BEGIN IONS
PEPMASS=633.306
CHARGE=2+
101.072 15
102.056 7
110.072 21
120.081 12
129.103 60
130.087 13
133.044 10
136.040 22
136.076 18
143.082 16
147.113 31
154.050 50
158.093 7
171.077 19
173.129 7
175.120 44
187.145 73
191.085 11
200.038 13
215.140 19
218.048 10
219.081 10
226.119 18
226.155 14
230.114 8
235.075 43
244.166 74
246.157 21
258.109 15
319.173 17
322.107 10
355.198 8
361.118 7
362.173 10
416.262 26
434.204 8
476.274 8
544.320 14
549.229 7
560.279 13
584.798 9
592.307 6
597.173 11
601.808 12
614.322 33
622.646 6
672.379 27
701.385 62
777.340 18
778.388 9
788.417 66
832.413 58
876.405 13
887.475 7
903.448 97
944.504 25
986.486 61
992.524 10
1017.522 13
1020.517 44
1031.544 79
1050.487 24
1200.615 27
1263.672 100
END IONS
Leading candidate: SM[Oxidation]SGVSPQSELK (0.99)
PTMs: oxidation on M2
Calculated mass: 1264.5969 Da
Intensity explained: 29%
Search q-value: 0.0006
Organism: Trypanosoma brucei
Order not shown by the fragments: S1-M2, P7-Q8, S9-L11
Annotated peaks: 147.113: y1 +K | 476.274: y4 +SEL | 701.385: y6 +PQ | 788.417: y7 +S | 887.475: y8 +V | 944.504: y9 +G | 1031.544: y10 +S | 235.075: b2 +SM[Oxidation] | 322.107: b3 +S | 129.103: y1-18 | 130.087: y1-17 | 171.077: b2-64 | 258.109: b3-64 | 361.118: b4-18 | 101.072: imm(Q) | 102.056: imm(E)

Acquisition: This sample is of Trypanosoma brucei origin. Sample details: material: cells; time: bloodstream form. Digestion enzyme: trypsin. The peptides were measured on Q Exactive. Multiply charged fragments may be listed at their singly charged m/z, since the data were charge-deconvoluted.